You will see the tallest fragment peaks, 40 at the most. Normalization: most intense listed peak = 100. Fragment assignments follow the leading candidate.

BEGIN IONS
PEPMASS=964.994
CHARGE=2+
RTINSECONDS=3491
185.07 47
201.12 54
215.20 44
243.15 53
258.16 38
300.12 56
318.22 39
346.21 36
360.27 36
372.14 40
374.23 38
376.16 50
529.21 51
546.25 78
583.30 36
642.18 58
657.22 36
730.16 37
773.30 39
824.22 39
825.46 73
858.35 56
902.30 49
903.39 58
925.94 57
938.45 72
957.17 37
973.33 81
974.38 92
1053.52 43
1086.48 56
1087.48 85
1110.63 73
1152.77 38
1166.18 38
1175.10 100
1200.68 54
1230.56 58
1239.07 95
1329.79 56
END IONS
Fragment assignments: {"376.16": "y4", "546.25": "y6 +GL", "773.30": "y8 +VQ", "902.30": "y9 +E", "973.33": "y10 +A", "1086.48": "y11 +L", "243.15": "b2 +LE", "372.14": "b3 +E", "730.16": "b6 +TQE", "583.30": "b5-H2O", "938.45": "b8-H2O", "215.20": "a2"}
Rank 1: LEETQELLAEVQGLGDGK, probability 0.99
Mods: none | Monoisotopic mass: 1927.9739 Da | Explained intensity: 29% | Bond coverage: 9 of 17 | Source protein: Pleckstrin homology domain-containing family O member 1 (PLEKHO1, Q53GL0) | Protein positions: 316-333 | Taxon: Homo sapiens | Neutral mass: 1927.973 Da | Order taken from the database: L1-E2, T4-E6, V11-Q12, G13-L14, G15-K18

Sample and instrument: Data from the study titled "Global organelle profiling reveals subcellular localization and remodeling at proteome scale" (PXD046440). Species listed for the study: Homo sapiens and Human coronavirus OC43. Sample details: strain: HEK293; material: cells. enzyme=trypsin. How were the spectra acquired? On Orbitrap Fusion Lumos, using HCD. Fragment masses are of low resolution, good to about 0.5 m/z.